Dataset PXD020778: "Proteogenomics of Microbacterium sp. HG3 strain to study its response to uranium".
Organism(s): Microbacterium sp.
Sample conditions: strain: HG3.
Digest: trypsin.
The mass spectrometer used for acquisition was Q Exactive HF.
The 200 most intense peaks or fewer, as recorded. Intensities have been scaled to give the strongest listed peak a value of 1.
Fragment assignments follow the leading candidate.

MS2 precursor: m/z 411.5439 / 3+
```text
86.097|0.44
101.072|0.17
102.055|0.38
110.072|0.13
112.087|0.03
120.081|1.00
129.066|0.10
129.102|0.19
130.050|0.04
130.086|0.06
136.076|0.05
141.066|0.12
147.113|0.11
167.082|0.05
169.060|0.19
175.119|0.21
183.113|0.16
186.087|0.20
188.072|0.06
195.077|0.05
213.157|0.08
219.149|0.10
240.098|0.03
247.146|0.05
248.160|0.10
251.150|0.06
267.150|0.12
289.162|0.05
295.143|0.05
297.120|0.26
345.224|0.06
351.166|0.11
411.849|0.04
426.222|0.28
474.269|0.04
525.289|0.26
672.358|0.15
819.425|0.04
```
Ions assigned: y1 +R at 175.119, y2 +N at 289.162, y3 +H at 426.222, y4 +V at 525.289, y5 +F at 672.358, y6 +F at 819.425, b2-H2O at 169.060, b3-H2O at 297.120, a1 at 102.055, internal GQ at 186.087, internal VF-CO at 219.149, internal VF at 247.146, internal FF-CO at 267.150, internal FF at 295.143, immonium Q at 101.072, immonium H at 110.072, immonium R-NH3 at 112.087, immonium F at 120.081
Peptide matches: {"EGQVFFVHNR": "near certain, 99%"}
Molecular formula: C56H81N17O15
Calculated mass: 1231.6098 Da
Precursor mass error: +0.1 ppm
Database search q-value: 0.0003
Residues whose order the peaks leave open: E1-V4